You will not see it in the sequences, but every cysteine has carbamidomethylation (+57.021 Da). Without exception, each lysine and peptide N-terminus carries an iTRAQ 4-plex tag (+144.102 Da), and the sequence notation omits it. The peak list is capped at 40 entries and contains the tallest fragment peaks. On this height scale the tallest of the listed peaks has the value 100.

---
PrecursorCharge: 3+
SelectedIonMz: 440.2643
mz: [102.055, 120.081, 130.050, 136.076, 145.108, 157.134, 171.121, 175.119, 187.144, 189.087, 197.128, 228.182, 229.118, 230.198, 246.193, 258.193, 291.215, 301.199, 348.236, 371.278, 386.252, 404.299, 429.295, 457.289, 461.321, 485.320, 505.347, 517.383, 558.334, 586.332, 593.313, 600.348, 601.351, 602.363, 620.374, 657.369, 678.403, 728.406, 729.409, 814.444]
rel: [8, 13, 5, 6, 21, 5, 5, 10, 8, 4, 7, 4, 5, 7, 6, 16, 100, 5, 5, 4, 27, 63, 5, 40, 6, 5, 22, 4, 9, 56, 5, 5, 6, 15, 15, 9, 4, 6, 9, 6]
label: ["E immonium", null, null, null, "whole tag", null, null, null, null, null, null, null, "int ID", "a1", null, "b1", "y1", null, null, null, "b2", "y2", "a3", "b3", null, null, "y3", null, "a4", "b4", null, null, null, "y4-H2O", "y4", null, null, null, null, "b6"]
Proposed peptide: LQAEIDTLK
Estimated confidence: almost certain, 99%
Modified residues: only the fixed ones | Chemical formula: C53[13C]6H103N13[15N]2O18 | Calculated monoisotopic mass: 1317.7748 Da | Share of listed intensity explained: 74% | Cleavages seen: 8 of 8 | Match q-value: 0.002 | Taxon: Mus musculus | Precursor neutral mass: 1317.771 Da

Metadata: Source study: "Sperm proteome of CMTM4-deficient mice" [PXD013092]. Organism(s): Mus musculus. Sample conditions: material: sperm; itraq mix: Cmtm4 knockout and wild type. Proteolytic enzyme: trypsin. Data were collected on Q Exactive.